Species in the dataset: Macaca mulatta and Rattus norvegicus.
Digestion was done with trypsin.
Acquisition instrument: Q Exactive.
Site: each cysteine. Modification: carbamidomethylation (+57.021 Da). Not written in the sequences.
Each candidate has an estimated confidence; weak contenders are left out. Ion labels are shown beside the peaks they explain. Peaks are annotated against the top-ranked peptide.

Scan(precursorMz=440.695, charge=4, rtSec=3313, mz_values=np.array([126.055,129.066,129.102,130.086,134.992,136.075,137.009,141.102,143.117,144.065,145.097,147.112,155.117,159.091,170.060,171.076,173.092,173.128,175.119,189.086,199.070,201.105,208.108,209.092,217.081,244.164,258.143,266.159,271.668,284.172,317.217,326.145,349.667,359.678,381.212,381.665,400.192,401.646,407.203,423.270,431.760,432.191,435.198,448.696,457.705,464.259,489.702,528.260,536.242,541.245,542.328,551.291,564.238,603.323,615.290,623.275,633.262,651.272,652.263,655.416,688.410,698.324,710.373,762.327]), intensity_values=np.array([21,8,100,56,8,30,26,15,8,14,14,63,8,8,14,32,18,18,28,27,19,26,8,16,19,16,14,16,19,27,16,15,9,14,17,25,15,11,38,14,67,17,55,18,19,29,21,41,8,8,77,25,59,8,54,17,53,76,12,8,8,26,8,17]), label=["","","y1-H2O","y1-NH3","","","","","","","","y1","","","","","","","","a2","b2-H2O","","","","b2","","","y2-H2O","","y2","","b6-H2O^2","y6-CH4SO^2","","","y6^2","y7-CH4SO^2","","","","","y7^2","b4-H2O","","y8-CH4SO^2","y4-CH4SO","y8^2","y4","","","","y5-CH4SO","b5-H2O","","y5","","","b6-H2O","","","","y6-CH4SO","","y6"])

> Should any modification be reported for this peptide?
Yes, it is modified: oxidation on M10 and oxidation on M13.

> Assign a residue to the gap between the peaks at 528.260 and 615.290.
The spacing comes out at 87.030. That corresponds to serine (S), residue mass 87.032.

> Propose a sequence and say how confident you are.
ESVHESIDTM[+15.9949]SPM[+15.9949]HK
Confidence: 99%

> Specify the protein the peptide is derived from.
Microtubule-associated protein (MAP2, F6Y384, Macaca mulatta), residues 600 to 614; it is shared, with other genes numbering 1.